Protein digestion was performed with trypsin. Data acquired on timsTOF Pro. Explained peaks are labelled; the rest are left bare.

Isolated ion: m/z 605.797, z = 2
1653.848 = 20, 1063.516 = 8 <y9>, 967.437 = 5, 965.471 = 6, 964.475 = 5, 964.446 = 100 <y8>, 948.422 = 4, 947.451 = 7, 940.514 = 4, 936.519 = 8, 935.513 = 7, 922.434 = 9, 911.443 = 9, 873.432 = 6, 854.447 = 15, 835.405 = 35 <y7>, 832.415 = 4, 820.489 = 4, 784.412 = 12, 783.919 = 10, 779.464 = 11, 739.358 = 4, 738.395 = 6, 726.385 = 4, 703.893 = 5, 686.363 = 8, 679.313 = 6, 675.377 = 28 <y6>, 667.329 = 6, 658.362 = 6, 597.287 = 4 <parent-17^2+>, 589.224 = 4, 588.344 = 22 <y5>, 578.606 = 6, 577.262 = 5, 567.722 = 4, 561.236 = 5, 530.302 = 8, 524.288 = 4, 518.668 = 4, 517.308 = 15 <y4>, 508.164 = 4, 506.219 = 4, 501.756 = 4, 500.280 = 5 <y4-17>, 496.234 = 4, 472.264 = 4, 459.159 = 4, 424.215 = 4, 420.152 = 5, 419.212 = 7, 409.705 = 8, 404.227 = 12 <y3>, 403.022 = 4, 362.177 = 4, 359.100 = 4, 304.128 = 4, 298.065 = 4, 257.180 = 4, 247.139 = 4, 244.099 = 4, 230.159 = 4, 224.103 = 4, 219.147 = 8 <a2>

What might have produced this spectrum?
{"FVEC(cam)SALTQR": "very high, 99%"}

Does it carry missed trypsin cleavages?
No, none.

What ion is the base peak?
The ion at m/z 964.446 is y8, corresponding to the last 8 residues (ECSALTQR), charge 1+.

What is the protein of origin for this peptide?
Cell division control protein 42 homolog (LOC113081684, A0A6P6NK70, Carassius auratus), residues 154 to 163; it is shared, with other genes numbering 2.

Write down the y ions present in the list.
y3, y4, y5, y6, y7, y8 and y9.